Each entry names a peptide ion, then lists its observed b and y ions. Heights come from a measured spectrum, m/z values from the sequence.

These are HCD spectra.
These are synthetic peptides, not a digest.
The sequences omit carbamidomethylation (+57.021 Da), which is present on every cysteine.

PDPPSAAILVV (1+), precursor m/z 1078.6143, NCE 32
1. 213.0870 | 15 b(2)
2. 310.1397 | 10 b(3)
3. 407.1925 | 7 b(4)
4. 494.2245 | 12 b(5)
5. 565.2617 | 22 b(6)
6. 636.2988 | 81 b(7)
7. 749.3828 | 74 b(8)
8. 769.4818 | 2 y(8)
9. 862.4669 | 76 b(9)
10. 866.5346 | 100 y(9)
11. 961.5353 | 31 b(10)

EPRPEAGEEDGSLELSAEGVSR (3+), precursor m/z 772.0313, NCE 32
1. 175.1190 | 10 y(1)
2. 262.1510 | 10 y(2)
3. 353.1799 | 2 y(7)(2+)
4. 361.2194 | 3 y(3)
5. 383.2037 | 5 b(3)
6. 418.2408 | 35 y(4)
7. 480.2565 | 2 b(4)
8. 547.2834 | 25 y(5)
9. 584.2493 | 3 b(11)(2+)
10. 609.2991 | 4 b(5)
11. 618.3206 | 40 y(6)
12. 627.7653 | 11 b(12)(2+)
13. 680.3362 | 4 b(6)
14. 684.3073 | 8 b(13)(2+)
15. 705.3526 | 100 y(7)
16. 737.3577 | 9 b(7)
17. 748.8286 | 3 b(14)(2+)
18. 818.4366 | 69 y(8)
19. 866.4003 | 17 b(8)
20. 947.4792 | 57 y(9)
21. 977.4373 | 8 b(19)(2+)
22. 995.4429 | 7 b(9)
23. 1060.5634 | 15 y(10)
24. 1110.4698 | 10 b(10)
25. 1147.5953 | 4 y(11)
26. 1167.4912 | 6 b(11)
27. 1204.6168 | 6 y(12)
28. 1254.5233 | 18 b(12)
29. 1367.6074 | 6 b(13)
30. 1496.6499 | 6 b(14)

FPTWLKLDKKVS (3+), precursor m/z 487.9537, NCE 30
1. 106.0499 | 6 y(1)
2. 205.1183 | 10 y(2)
3. 245.1284 | 24 b(2)
4. 333.2133 | 10 y(3)
5. 345.2133 | 5 y(6)(2+)
6. 346.1761 | 5 b(3)
7. 387.2209 | 5 b(6)(2+)
8. 409.2607 | 6 y(7)(2+)
9. 461.3082 | 17 y(4)
10. 465.8028 | 13 y(8)(2+)
11. 501.2764 | 5 b(8)(2+)
12. 558.8424 | 30 y(9)(2+)
13. 576.3351 | 17 y(5)
14. 609.3663 | 97 y(10)(2+)
15. 657.8926 | 100 y(11)(2+)
16. 689.4192 | 11 y(6)
17. 773.4344 | 70 b(6)
18. 817.5142 | 11 y(7)
19. 930.5983 | 11 y(8)

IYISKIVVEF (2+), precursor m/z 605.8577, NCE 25
1. 166.0863 | 33 y(1)
2. 277.1547 | 74 b(2)
3. 295.1288 | 12 y(2)
4. 390.2387 | 8 b(3)
5. 394.1973 | 7 y(3)
6. 458.7969 | 2 b(8)(2+)
7. 467.7840 | 2 y(8)(2+)
8. 477.2708 | 3 b(4)
9. 493.2657 | 2 y(4)
10. 523.3182 | 6 b(9)(2+)
11. 549.3157 | 2 y(9)(2+)
12. 605.3657 | 7 b(5)
13. 606.3497 | 8 y(5)
14. 718.4498 | 8 b(6)
15. 734.4447 | 6 y(6)
16. 817.5182 | 24 b(7)
17. 821.4767 | 39 y(7)
18. 916.5866 | 35 b(8)
19. 934.5608 | 100 y(8)
20. 1045.6292 | 23 b(9)
21. 1097.6241 | 19 y(9)

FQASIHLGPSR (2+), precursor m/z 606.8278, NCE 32
1. 175.1190 | 6 y(1)
2. 276.1343 | 56 b(2)
3. 333.6877 | 16 y(6)(2+)
4. 347.1714 | 14 b(3)
5. 359.2037 | 8 y(3)
6. 390.2298 | 2 y(7)(2+)
7. 399.2189 | 2 b(7)(2+)
8. 416.2252 | 50 y(4)
9. 433.7458 | 8 y(8)(2+)
10. 434.2034 | 7 b(4)
11. 469.2643 | 23 y(9)(2+)
12. 529.3093 | 34 y(5)
13. 533.2936 | 10 y(10)(2+)
14. 547.2875 | 2 b(5)
15. 666.3682 | 66 y(6)
16. 684.3464 | 10 b(6)
17. 779.4523 | 19 y(7)
18. 797.4304 | 6 b(7)
19. 854.4519 | 2 b(8)
20. 866.4843 | 42 y(8)
21. 937.5214 | 100 y(9)
22. 1065.5800 | 4 y(10)

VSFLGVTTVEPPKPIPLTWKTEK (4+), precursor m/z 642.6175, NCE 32
1. 147.1128 | 4 y(1)
2. 187.1077 | 17 b(2)
3. 276.1554 | 1 y(2)
4. 334.1761 | 15 b(3)
5. 377.2031 | 8 y(3)
6. 396.7162 | 1 y(6)(2+)
7. 447.2602 | 3 b(4)
8. 501.7846 | 20 y(8)(2+)
9. 504.2816 | 4 b(5)
10. 505.2980 | 5 y(4)
11. 512.3046 | 5 y(13)(3+)
12. 603.3501 | 1 b(6)
13. 606.8530 | 3 y(10)(2+)
14. 622.0241 | 4 y(16)(3+)
15. 655.7067 | 9 y(17)(3+)
16. 670.9005 | 3 y(11)(2+)
17. 688.7295 | 1 y(18)(3+)
18. 691.3774 | 7 y(5)
19. 704.3978 | 2 b(7)
20. 707.7366 | 3 y(19)(3+)
21. 719.4268 | 6 y(12)(2+)
22. 767.9532 | 100 y(13)(2+)
23. 792.4250 | 12 y(6)
24. 823.4648 | 28 y(22)(3+)
25. 832.4745 | 17 y(14)(2+)
26. 882.0087 | 18 y(15)(2+)
27. 905.5091 | 5 y(7)
28. 932.5326 | 23 y(16)(2+)
29. 983.0564 | 44 y(17)(2+)
30. 1002.5618 | 28 y(8)
31. 1032.5906 | 4 y(18)(2+)
32. 1061.1013 | 29 y(19)(2+)
33. 1115.6459 | 1 y(9)
34. 1117.6434 | 6 y(20)(2+)
35. 1212.6987 | 13 y(10)
36. 1437.8464 | 3 y(12)
37. 1534.8992 | 6 y(13)